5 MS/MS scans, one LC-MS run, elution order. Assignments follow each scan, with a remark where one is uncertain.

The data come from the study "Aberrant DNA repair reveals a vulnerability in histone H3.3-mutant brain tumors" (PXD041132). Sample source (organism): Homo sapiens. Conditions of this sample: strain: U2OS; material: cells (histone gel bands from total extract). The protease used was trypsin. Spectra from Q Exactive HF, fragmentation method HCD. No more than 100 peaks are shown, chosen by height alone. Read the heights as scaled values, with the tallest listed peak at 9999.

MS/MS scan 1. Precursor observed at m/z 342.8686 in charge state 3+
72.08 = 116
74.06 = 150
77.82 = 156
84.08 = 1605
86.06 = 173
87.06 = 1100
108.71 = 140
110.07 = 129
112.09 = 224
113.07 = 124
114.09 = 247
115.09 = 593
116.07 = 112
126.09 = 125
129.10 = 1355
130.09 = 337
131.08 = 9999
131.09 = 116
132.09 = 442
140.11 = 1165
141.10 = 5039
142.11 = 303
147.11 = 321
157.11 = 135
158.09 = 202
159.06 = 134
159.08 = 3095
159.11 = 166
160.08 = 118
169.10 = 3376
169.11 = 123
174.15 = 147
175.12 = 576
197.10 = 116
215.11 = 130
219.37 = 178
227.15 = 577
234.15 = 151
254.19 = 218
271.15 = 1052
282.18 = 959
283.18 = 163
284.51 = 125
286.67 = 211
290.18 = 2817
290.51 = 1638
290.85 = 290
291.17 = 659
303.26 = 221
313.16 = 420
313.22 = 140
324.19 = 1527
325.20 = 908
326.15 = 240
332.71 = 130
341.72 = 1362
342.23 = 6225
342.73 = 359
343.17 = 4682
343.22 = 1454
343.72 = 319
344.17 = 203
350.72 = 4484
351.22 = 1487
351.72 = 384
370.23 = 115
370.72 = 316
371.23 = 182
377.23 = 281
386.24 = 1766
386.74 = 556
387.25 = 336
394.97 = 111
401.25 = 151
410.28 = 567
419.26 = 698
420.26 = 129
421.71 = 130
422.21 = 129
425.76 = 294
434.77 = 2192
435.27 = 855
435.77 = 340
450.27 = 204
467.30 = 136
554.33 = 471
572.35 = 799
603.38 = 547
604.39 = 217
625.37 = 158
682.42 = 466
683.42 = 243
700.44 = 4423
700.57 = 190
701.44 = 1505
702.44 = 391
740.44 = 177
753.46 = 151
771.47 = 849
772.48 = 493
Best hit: SAPAPK[+56.0262]KGSK
Match confidence: 0.90
Annotation:
74.06: y1^2
84.08: Imm-K-NH3
129.10: y1-H2O
130.09: y1-NH3
131.08: a2
132.09: a2+i
141.10: internal AP-CO
142.11: internal AP-CO+i
147.11: y1
159.08: b2
160.08: b2+i
169.10: internal AP
234.15: y2
254.19: internal PK[+56.0262]-CO
282.18: internal PK[+56.0262]
290.18: y8^3
290.51: y8^3+i
290.85: y8^3+2i
291.17: y3
313.22: internal K[+56.0262]K
350.72: y6^2
351.22: y6^2+i
351.72: y6^2+2i
377.23: y7-H2O^2
386.24: y7^2
386.74: y7^2+i
387.25: y7^2+2i
401.25: y4-H2O
410.28: internal PK[+56.0262]K
419.26: y4
420.26: y4+i
425.76: y8-H2O^2
434.77: y8^2
435.27: y8^2+i
435.77: y8^2+2i
450.27: internal PAPK[+56.0262]
467.30: internal PK[+56.0262]KG
554.33: internal PK[+56.0262]KGS
603.38: y5
604.39: y5+i
682.42: y6-H2O
683.42: y6-H2O+i
700.44: y6
701.44: y6+i
702.44: y6+2i
753.46: y7-H2O
771.47: y7
772.48: y7+i

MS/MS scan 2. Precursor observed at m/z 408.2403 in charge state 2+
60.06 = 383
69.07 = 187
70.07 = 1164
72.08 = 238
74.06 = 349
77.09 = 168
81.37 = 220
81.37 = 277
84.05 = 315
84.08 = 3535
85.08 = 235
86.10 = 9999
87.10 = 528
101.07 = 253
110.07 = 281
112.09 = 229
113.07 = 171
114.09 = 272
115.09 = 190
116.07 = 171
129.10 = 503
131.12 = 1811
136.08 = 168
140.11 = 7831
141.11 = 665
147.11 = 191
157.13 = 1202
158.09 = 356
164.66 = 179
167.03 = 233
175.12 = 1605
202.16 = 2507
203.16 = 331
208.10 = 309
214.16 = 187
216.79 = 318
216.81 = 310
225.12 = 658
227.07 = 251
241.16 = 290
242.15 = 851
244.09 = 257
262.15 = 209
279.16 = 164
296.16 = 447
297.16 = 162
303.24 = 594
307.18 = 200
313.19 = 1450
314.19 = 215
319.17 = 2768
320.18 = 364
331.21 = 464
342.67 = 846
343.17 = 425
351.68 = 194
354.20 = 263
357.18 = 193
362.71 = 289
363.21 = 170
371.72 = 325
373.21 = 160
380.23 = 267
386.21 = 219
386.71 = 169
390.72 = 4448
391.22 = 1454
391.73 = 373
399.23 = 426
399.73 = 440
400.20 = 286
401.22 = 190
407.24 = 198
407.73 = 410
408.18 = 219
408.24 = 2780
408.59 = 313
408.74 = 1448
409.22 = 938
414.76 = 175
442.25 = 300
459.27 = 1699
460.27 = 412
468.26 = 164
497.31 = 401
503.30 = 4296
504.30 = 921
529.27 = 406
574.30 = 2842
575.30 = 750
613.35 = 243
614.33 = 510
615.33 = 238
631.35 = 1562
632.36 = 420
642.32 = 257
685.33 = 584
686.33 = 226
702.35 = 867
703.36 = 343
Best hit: K[+56.0262]AGK[+56.0262]GSR
Match confidence: 0.55
Alternatives: LAQLQSR (confidence 0.20); K[+56.0262]GAK[+56.0262]GSR (confidence 0.10)
Annotation (top candidate):
112.09: Imm-R-NH3
157.13: a1
158.09: y1-NH3
175.12: y1
262.15: y2
296.16: b3-NH3
307.18: y6-H2O^2
313.19: b3
319.17: y3
320.18: y3+i
386.21: internal GK[+56.0262]GS
399.23: p-H2O^2
399.73: p-NH3^2
408.24: p^2
497.31: b4
503.30: y4
504.30: y4+i
614.33: y6-NH3
615.33: y6-NH3+i
631.35: y6
632.36: y6+i

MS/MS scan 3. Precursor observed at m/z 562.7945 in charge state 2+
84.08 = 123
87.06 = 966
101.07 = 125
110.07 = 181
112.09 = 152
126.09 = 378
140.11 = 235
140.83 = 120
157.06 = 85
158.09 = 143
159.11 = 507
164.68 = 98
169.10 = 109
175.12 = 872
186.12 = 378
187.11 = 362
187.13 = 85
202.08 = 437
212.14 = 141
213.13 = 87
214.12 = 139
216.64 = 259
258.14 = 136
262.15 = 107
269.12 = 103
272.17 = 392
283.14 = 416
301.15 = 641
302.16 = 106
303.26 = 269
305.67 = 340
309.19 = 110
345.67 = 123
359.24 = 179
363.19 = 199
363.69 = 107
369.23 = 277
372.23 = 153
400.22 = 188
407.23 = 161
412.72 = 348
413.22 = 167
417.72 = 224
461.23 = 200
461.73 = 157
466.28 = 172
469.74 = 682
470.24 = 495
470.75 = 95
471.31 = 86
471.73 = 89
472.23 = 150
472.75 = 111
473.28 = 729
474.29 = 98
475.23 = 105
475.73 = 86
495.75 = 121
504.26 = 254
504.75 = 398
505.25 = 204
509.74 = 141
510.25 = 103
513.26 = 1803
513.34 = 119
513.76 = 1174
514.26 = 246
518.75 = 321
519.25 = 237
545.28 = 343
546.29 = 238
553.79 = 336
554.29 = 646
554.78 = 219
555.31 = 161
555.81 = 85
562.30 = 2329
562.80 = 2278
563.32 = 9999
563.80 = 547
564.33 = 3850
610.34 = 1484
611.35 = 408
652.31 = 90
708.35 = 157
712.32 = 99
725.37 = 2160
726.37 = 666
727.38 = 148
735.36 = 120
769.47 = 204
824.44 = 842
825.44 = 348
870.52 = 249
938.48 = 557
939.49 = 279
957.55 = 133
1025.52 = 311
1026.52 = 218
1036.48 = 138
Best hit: VSNVDHNK[+56.0262]R
Match confidence: 0.90
Annotation:
87.06: Imm-N
110.07: Imm-H
112.09: Imm-R-NH3
158.09: y1-NH3
159.11: a2
169.10: b2-H2O
175.12: y1
186.12: internal NV-CO
187.11: b2
187.13: internal NV-CO+i
202.08: internal SN
214.12: internal NV
283.14: b3-H2O
301.15: b3
302.16: b3+i
305.67: y4^2
359.24: y2
363.19: y5^2
363.69: y5^2+i
372.23: a4
400.22: b4
412.72: y6^2
413.22: y6^2+i
461.23: y7-NH3^2
469.74: y7^2
470.24: y7^2+i
470.75: y7^2+2i
473.28: y3
474.29: y3+i
504.26: y8-H2O^2
504.75: y8-NH3^2
505.25: y8-NH3^2+i
513.26: y8^2
513.76: y8^2+i
514.26: y8^2+2i
553.79: p-H2O^2
554.29: p-NH3^2
562.80: p^2
610.34: y4
611.35: y4+i
652.31: b6
708.35: y5-NH3
725.37: y5
726.37: y5+i
727.38: y5+2i
824.44: y6
825.44: y6+i
938.48: y7
1025.52: y8
1026.52: y8+i

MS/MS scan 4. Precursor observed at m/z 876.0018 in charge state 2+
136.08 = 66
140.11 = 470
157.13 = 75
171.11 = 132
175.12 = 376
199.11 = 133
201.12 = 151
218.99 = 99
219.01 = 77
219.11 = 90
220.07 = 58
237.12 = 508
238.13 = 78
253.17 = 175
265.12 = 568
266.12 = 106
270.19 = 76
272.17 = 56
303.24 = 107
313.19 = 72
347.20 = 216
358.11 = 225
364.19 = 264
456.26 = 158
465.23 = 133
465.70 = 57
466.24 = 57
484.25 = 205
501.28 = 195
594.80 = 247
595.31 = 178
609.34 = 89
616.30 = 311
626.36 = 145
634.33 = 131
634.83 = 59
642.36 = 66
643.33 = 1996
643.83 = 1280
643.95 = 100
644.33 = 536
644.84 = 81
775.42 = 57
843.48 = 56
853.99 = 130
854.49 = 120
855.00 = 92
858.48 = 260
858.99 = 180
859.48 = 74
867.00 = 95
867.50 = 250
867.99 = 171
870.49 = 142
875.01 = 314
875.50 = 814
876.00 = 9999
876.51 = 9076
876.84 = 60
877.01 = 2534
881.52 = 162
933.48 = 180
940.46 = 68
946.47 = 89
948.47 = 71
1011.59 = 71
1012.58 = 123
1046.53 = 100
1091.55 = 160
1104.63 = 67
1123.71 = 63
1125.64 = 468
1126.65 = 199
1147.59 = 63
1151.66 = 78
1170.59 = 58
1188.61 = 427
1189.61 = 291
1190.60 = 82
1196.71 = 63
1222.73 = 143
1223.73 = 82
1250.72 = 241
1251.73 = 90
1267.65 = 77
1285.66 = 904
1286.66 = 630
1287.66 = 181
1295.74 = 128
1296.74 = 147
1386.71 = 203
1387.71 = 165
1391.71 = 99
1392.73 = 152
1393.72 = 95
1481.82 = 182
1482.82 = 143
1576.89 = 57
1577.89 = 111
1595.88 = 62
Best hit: LRGEGLPFPK[+56.0262]VPTQR
Match confidence: 0.90
Annotation:
175.12: y1
253.17: b2-NH3
270.19: b2
456.26: b4
484.25: y4-NH3
501.28: y4
609.34: b6-NH3
626.36: b6
867.00: p-H2O^2
867.50: p-NH3^2
867.99: p-NH3^2+i
870.49: b8
876.00: p^2
876.51: p^2+i
877.01: p^2+2i
881.52: y7
1125.64: y9
1126.65: y9+i
1151.66: b10
1222.73: a11
1223.73: a11+i
1250.72: b11
1251.73: b11+i
1295.74: y11
1296.74: y11+i
1481.82: y13
1482.82: y13+i
1576.89: b14

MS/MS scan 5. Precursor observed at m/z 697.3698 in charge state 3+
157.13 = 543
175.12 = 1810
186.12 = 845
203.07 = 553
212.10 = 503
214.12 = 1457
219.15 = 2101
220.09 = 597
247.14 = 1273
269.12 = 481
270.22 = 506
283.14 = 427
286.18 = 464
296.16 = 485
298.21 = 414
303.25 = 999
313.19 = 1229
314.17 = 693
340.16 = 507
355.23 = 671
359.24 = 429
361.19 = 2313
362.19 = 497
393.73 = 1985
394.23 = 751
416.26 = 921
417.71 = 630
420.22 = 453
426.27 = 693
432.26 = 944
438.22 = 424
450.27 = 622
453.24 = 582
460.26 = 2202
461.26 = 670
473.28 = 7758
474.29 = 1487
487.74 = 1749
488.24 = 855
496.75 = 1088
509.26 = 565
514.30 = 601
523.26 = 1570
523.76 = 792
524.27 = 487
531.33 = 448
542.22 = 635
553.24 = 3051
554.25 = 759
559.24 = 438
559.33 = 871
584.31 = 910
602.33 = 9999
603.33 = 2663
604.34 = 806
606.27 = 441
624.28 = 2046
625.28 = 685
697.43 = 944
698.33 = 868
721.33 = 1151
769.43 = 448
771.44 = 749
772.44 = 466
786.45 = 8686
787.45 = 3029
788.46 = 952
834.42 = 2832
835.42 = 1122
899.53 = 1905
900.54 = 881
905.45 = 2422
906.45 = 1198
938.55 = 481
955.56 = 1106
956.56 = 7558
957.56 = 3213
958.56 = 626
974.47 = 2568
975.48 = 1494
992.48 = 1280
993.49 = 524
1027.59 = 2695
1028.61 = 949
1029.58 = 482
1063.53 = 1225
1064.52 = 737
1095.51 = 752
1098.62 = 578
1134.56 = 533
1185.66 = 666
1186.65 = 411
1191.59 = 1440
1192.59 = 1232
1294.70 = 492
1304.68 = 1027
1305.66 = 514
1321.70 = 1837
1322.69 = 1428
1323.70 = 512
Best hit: APGPWDPLASAAGLK[+56.0262]EGGK[+56.0262]R
Match confidence: 0.90
Annotation:
175.12: y1
270.22: internal LK[+56.0262]-CO
286.18: internal K[+56.0262]E-CO
296.16: internal K[+56.0262]E-H2O
298.21: internal LK[+56.0262]
313.19: internal AAGL
314.17: internal K[+56.0262]E
355.23: internal GLK[+56.0262]
359.24: y2
393.73: y6^2
394.23: y6^2+i
416.26: y3
426.27: internal AGLK[+56.0262]
438.22: internal PGPW
450.27: y7^2
473.28: y4
474.29: y4+i
509.26: b5
514.30: y9^2
553.24: internal PGPWD
554.25: internal PGPWD+i
584.31: y5-H2O
602.33: y5
603.33: y5+i
606.27: b6-H2O
624.28: b6
625.28: b6+i
721.33: b7
769.43: y6-NH3
786.45: y6
787.45: y6+i
788.46: y6+2i
834.42: b8
835.42: b8+i
899.53: y7
900.54: y7+i
905.45: b9
906.45: b9+i
938.55: y8-H2O
956.56: y8
957.56: y8+i
958.56: y8+2i
974.47: b10-H2O
975.48: b10-H2O+i
992.48: b10
993.49: b10+i
1027.59: y9
1063.53: b11
1064.52: b11+i
1098.62: y10
1134.56: b12
1185.66: y11
1186.65: y11+i
1191.59: b13
1192.59: b13+i
1304.68: b14